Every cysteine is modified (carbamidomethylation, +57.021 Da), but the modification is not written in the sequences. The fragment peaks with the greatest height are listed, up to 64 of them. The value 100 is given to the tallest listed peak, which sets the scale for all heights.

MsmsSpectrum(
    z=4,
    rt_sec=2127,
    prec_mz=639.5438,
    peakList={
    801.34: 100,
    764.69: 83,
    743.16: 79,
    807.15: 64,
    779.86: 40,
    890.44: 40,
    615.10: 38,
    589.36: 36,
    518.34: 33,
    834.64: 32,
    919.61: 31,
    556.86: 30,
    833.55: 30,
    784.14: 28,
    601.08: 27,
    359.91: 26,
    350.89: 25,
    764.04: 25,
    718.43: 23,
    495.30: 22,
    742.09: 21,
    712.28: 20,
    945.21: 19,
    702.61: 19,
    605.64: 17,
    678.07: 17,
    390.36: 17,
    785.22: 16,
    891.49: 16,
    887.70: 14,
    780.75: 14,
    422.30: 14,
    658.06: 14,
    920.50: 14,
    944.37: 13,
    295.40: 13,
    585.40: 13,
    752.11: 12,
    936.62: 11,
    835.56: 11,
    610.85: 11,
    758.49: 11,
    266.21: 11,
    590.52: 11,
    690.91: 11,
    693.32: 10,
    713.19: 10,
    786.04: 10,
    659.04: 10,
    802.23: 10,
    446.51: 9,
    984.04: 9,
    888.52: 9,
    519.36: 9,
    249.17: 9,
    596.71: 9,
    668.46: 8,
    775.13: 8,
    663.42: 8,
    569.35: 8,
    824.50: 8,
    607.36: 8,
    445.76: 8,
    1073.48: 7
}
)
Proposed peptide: LQPYSWNCVSQSVKCEPTEDK - fairly high
Modified residues: only the fixed ones | Molecular formula: C109H167N29O38S2 | Calculated monoisotopic mass: 2554.1468 Da | Precursor mass error: -0.3 ppm | Source protein: Phospholipase A2 (LOC613966, A0AAA9TQC6) | Residues: 105-125 | Protein's organism: Bos taurus | Neutral mass: 2554.146 Da | Residues whose order the peaks leave open: L1-Q11, S12-C15, E16-K21
Peak annotations: y5 2+ or b5 2+ 295.40 | y6 2+ 359.91 | y5 or b5 589.36 | y10 2+ 596.71 | y6 718.43 | b6-NH3 758.49 | b15 2+ 919.61 | y16 2+ or b16 2+ 984.04

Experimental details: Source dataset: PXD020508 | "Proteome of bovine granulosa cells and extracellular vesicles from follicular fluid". Species of origin: Bos taurus. Experimental condition: material: granulosa cells; setting: small antral follicles 3-6 mm; extract: SDS-PAGE 10 bands, in-gel trypsin digest. Enzyme used for proteolysis: trypsin. Which instrument? LTQ Orbitrap Velos. Expect fragment mass errors of up to 0.5 m/z.